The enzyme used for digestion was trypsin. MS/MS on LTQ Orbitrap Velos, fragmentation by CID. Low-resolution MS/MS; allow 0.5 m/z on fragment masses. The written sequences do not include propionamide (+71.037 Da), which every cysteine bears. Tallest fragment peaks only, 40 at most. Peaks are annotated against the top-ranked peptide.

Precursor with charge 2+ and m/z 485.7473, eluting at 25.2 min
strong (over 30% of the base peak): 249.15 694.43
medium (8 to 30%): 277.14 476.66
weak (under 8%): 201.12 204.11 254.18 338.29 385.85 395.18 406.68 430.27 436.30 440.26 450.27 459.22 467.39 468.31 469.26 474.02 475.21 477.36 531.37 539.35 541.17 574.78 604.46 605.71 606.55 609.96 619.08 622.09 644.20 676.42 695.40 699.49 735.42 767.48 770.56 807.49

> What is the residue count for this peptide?
It contains 8 residues.

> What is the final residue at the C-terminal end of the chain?
Lysine, symbol K.

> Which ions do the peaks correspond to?
y4 430.27
y5 531.37
y6 694.43
y7 807.49
b2 277.14
b3 440.26
b4 541.17
y6-H2O 676.42
a2 249.15
precursor-H2O++ 476.66
y6 isotope 695.40

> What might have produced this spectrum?
YIYTPEGK, almost certain

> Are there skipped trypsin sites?
No, none.